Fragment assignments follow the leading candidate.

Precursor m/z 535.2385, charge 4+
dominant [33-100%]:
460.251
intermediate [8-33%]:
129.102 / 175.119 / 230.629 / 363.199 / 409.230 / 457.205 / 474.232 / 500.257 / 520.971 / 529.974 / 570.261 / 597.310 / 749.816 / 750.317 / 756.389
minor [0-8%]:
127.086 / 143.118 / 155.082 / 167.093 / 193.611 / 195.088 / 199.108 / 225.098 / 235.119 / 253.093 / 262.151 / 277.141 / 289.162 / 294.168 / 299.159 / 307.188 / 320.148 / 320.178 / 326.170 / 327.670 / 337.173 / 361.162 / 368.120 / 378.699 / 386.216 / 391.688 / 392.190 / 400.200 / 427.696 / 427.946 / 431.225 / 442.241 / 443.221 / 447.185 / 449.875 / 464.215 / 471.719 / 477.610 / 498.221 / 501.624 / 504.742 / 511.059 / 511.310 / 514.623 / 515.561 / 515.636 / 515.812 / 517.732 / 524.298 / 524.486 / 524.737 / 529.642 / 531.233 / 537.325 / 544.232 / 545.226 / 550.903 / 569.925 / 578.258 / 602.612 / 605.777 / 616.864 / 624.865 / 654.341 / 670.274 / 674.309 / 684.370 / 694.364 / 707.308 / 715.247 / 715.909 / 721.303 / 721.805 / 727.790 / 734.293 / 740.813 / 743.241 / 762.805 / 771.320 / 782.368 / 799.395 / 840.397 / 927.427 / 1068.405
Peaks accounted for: 175.119 = y1; 262.151 = y2; 363.199 = y3; 460.251 = y4; 230.629 = y4++; 597.310 = y5; 299.159 = y5++; 327.670 = y6++; 392.190 = y7++; 840.397 = y8; 927.427 = y9; 464.215 = y9++; 544.232 = y10++; 670.274 = y12++; 447.185 = y12+++; 727.790 = y13++; 337.173 = b2; 474.232 = b3; 684.370 = b5; 799.395 = b6; 400.200 = b6++; 771.320 = b13++; 442.241 = y4-H2O; 443.221 = y4-NH3; 320.148 = b2-NH3; 457.205 = b3-NH3; 277.141 = b4-H2O++; 782.368 = b6-NH3; 391.688 = b6-NH3++; 517.732 = b8-NH3++; 734.293 = b12-NH3++; 762.805 = b13-NH3++; 167.093 = internal-GH-CO; 195.088 = internal-GH; 199.108 = internal-PT; 225.098 = internal-DH-CO; 235.119 = internal-HP; 253.093 = internal-DH; 294.168 = internal-RH; 326.170 = internal-PLD; 368.120 = internal-DHD; 578.258 = internal-PLDHD
Potential peptides:
  [Carbamyl]-HRHPLDHDC[Carbamidomethyl]SGEGHPTSR (confidence 0.99)
Error: -0.3 ppm | Intensity explained: 55% | Bond coverage: 14 of 17 | Source protein: AN1-type zinc finger protein 2B (ZFAND2B, Q8WV99) | Protein positions: 126-143 | Species: Homo sapiens | Residues the ladder does not order: H1-R2, P4-L5, H7-D8

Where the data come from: The sample under study is from Homo sapiens. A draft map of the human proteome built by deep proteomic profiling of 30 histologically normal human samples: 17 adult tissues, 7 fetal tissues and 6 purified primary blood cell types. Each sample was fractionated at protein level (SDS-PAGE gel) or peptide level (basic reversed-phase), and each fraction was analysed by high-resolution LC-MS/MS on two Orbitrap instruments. Experimental condition: clinical group: histologically normal; time: adult; material: natural killer cells; extract: basic reversed-phase peptide fractionation; method: basic reversed-phase fractionation, LTQ Orbitrap Elite; fraction: 16. Proteins were proteolysed with trypsin. Fragmentation used: HCD.